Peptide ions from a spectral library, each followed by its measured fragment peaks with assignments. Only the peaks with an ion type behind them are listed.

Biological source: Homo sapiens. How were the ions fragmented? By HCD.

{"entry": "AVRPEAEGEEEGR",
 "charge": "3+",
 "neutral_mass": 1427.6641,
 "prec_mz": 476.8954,
 "moz": [102.055, 143.117, 159.076, 171.113, 175.118, 187.071, 201.086, 232.140, 236.612, 254.159, 258.108, 277.156, 304.161, 327.213, 329.639, 343.170, 361.182, 377.197, 472.213, 490.225, 525.311, 553.307, 596.349, 601.259, 619.263, 620.779, 624.344, 629.784, 658.270, 676.287, 725.388, 753.385, 782.412, 787.317, 805.329, 810.409],
 "I": [910, 548, 213, 83, 351, 384, 79, 598, 49, 97, 49, 58, 54, 222, 52, 65, 693, 83, 220, 966, 72, 780, 102, 66, 268, 177, 798, 350, 183, 999, 177, 559, 56, 211, 192, 422],
 "label": ["immonium E", "a2", "internal-EG-28", "b2", "y1", "internal-EG", "internal-EA", "y2", "y4-18^2+", "internal-RP", "internal-AEG", "b5^2+", "b6-17^2+", "b3", "y6-18^2+", "y3-18", "y3", "b7^2+", "y4-18", "y4", "a5", "b5", "a6", "y5-18", "y5", "y11-18^2+", "b6", "y11^2+", "y6-18", "y6", "a7", "b7", "a8", "y7-18", "y7", "b8"]}
P(correct): 99%

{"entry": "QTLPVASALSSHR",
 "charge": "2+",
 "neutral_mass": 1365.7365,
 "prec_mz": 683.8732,
 "moz": [110.071, 169.133, 175.118, 197.128, 202.119, 212.102, 213.086, 225.097, 230.113, 325.185, 343.195, 464.250, 486.239, 512.778, 569.321, 599.322, 670.354, 674.869, 757.391, 828.432, 927.502, 1024.551, 1137.637],
 "I": [131, 179, 53, 38, 28, 199, 34, 31, 261, 206, 112, 36, 44, 203, 48, 46, 119, 207, 218, 316, 68, 999, 113],
 "label": ["immonium H", "internal-PV-28", "y1", "internal-PV", "a2", "b2-18", "b2-17", "internal-SH", "b2", "b3-18", "b3", "y9^2+", "y4", "y10^2+", "y11^2+", "y5", "y6", "p-18^2+", "y7", "y8", "y9", "y10", "y11"]}
P(correct): 99%